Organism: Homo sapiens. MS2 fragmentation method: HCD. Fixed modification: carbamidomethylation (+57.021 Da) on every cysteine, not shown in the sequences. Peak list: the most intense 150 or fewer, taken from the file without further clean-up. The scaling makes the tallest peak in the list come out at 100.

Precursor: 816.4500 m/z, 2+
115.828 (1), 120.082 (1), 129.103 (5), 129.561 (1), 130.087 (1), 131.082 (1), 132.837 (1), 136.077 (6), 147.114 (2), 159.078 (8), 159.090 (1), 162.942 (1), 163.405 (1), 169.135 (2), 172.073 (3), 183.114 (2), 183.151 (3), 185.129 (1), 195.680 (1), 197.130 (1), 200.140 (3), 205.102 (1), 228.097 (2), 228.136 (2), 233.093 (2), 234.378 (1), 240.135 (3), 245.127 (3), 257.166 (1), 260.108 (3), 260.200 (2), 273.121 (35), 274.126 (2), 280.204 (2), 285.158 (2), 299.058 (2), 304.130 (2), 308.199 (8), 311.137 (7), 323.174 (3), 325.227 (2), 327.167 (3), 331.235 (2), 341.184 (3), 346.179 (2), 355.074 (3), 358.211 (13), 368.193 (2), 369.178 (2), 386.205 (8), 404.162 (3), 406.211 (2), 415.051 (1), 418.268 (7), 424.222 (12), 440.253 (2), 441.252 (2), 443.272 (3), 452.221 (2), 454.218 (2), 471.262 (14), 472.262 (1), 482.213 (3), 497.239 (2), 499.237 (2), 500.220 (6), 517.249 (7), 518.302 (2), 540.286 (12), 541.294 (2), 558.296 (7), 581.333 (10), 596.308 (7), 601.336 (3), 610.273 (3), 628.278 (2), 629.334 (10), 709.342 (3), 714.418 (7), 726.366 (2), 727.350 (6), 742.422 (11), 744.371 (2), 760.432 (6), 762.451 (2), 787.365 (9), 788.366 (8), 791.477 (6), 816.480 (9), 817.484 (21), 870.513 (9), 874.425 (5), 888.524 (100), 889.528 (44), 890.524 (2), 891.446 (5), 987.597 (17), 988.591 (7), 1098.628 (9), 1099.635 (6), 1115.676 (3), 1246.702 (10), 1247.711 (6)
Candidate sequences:
- TGNIMQVPPLYSALK [99%]
Modifications: none | Matched intensity: 66% | Order taken from the database: T1-G2, P9-L10
Peak identities:
mz,ion
147.114,y1
260.200,y2
331.235,y3
418.268,y4
581.333,y5
791.477,y7
888.524,y8
987.597,y9
1246.702,y11
159.078,b2
273.121,b3
386.205,b4
517.249,b5
744.371,b7
129.103,y1-H2O
130.087,y1-NH3
870.513,y8-H2O
1098.628,y10-NH3
368.193,b4-H2O
369.178,b4-NH3
499.237,b5-H2O
500.220,b5-NH3
628.278,b6-NH3
726.366,b7-H2O
727.350,b7-NH3
131.082,a2
245.127,a3
358.211,a4
169.135,int. VP-CO
172.073,int. GN
185.129,int. AL
197.130,int. VP
200.140,int. NI-CO
228.136,int. NI
260.108,int. MQ
285.158,int. GNI
308.199,int. PPL
471.262,int. PPLY
472.262,int. IMQV
558.296,int. PPLYS
629.334,int. PPLYSA
136.077,immonium Y
274.126,b3+i
889.528,y8+i
890.524,y8+2i
1099.635,y10-NH3+i
1247.711,y11+i